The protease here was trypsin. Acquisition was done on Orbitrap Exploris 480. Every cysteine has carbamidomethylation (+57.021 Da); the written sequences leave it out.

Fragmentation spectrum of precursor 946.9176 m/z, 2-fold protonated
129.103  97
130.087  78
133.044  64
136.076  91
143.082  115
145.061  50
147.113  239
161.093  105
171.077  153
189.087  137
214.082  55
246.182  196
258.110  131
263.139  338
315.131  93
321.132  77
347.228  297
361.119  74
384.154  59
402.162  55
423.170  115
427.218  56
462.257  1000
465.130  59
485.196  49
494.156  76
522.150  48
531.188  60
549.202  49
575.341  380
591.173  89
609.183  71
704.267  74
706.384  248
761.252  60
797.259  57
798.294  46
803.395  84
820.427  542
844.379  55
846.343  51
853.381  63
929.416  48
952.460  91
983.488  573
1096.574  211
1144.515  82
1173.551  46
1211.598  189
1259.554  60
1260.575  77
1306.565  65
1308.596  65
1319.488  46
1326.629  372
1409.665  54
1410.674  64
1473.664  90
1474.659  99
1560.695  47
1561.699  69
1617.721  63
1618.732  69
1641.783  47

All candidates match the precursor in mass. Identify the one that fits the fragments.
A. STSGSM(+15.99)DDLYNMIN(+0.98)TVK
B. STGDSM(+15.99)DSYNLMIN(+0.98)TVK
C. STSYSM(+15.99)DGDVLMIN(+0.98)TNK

A

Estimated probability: 99%
Explained peaks: y(1) (147.113) | y(2) (246.182) | y(3) (347.228) | y(4) (462.257) | y(5) (575.341) | y(6) (706.384) | y(7) (820.427) | y(8) (983.488) | y(9) (1096.574) | y(10) (1211.598) | y(11) (1326.629) | y(12) (1473.664) | y(13) (1560.695) | y(14) (1617.721) | b(2) (189.087) | b(8) (797.259) | y(1)-H2O (129.103) | y(1)-NH3 (130.087) | y(7)-NH3 (803.395) | y(12)-CH4SO (1409.665) | b(2)-H2O (171.077) | b(3)-H2O (258.110) | b(4)-H2O (315.131) | b(5)-H2O (402.162) | b(6)-H2O (549.202) | a(2) (161.093) | int. SG (145.061) | int. SM(+15.99)DD (465.130) | Imm-Y (136.076) | y(12)-CH4SO 13C (1410.674) | y(12) 13C (1474.659) | y(13) 13C (1561.699) | y(14) 13C (1618.732)